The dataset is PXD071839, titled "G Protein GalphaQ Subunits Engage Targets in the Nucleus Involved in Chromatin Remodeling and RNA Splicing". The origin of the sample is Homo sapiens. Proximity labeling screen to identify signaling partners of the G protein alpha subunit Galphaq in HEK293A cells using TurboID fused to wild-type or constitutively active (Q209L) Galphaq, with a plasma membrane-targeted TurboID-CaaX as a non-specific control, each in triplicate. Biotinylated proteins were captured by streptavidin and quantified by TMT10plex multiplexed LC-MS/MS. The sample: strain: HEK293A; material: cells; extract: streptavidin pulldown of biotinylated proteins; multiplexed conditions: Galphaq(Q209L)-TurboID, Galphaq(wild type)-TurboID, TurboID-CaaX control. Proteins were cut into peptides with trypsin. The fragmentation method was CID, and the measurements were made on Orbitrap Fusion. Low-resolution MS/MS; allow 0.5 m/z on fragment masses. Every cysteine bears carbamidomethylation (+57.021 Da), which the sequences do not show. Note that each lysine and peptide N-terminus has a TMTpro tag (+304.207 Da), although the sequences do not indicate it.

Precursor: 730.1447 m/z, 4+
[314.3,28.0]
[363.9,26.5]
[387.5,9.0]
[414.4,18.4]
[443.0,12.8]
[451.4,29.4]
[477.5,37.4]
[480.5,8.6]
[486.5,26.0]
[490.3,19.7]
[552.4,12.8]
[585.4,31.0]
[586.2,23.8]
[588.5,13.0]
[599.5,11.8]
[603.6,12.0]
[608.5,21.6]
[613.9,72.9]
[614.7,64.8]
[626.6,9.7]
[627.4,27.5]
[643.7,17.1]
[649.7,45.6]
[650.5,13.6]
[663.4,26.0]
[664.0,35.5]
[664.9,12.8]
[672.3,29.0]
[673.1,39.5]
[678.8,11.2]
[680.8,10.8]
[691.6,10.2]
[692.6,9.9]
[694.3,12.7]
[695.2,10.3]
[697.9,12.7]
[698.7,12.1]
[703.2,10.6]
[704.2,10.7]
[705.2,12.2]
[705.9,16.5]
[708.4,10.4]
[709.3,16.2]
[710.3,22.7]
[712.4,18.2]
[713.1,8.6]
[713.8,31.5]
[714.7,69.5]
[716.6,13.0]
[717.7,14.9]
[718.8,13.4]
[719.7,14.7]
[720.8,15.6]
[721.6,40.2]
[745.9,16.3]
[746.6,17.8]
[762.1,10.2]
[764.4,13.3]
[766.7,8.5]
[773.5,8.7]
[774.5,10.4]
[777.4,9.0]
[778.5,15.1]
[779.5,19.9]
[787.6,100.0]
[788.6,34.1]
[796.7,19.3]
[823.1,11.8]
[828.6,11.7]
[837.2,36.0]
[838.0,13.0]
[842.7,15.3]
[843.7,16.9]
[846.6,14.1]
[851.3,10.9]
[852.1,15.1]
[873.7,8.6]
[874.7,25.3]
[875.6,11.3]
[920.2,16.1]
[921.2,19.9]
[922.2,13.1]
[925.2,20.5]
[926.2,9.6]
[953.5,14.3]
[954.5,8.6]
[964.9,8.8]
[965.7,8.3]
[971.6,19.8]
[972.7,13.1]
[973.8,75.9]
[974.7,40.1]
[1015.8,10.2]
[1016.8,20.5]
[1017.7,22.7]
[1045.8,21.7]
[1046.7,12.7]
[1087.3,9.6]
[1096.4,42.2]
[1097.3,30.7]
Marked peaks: 451.4 (y1 +K), 588.5 (y2 +H), 716.6 (y4 +GA), 773.5 (y5 +G), 585.4 (y9++), 613.9 (y10++ +G), 713.8 (y12++ +TV), 787.6 (y13++ +F), 925.2 (y15++ +FQ), 973.8 (y16++ +P), 649.7 (y16+++), 1045.8 (y18++ +GS), 1096.4 (y19++ +T), 490.3 (b2 +GQ), 627.4 (b3 +H), 363.9 (b4++ +V), 414.4 (b5++ +T), 971.6 (b7 +GS), 608.5 (b9++ +PF), 745.9 (b11++ +QF), 796.7 (b12++ +T), 874.7 (b14++ +VG), 953.5 (b7-H2O), 837.2 (b13-H2O++), 954.5 (b7-H2O iso1), 972.7 (b7 iso1)
Leading candidate: GQHVTGSPFQFTVGPLGEGGAHK picked at isotope +1 [0.85] / GQHVTGSPFQ(+0.98)FTVGPLGEGGAHK [0.05]
Deamidation and a 13C precursor both add about 1 Da.
Mods: only the fixed ones
Chemical formula: C119[13C]14H204N32[15N]4O37
Monoisotopic mass: 2915.5539 Da
Bond coverage: 16 of 22
Species: Homo sapiens
Order not shown by the fragments: G1-Q2, G6-S7, P15-E18, G20-A21